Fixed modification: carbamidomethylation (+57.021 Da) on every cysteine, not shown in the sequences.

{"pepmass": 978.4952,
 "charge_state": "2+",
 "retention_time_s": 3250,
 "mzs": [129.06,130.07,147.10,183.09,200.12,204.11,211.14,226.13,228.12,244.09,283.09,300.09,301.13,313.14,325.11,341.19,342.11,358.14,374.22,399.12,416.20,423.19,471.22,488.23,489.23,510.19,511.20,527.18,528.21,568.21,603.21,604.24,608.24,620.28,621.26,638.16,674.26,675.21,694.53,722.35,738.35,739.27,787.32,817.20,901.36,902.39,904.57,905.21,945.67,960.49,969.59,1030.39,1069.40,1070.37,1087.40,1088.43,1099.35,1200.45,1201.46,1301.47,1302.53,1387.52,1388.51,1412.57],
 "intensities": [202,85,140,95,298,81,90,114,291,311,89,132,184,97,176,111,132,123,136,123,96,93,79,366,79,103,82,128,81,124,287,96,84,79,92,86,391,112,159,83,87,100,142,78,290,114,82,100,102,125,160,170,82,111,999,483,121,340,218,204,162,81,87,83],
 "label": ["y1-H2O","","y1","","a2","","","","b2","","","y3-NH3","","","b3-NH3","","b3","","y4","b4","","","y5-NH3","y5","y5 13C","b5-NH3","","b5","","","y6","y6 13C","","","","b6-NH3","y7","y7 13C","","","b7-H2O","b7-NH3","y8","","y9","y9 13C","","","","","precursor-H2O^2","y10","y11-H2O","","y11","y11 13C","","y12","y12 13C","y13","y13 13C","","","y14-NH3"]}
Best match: NLNGQQTLGENIADNGGIK [confident]
Monoisotopic mass: 1954.9708 Da | Precursor mass error: +2.6 ppm | Matched intensity: 68% | Species: Exaiptasia diaphana | Neutral mass: 1954.976 Da

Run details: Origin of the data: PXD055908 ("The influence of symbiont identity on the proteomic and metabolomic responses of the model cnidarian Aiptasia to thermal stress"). The sample material stems from Exaiptasia diaphana. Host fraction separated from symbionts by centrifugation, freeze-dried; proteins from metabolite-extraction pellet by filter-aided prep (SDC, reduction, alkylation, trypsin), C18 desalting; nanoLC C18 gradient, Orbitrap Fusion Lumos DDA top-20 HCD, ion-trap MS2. Protease used: trypsin. Fragmentation was carried out by HCD, with Orbitrap Fusion Lumos as the instrument. The fragment scans are low resolution (about ±0.5 m/z).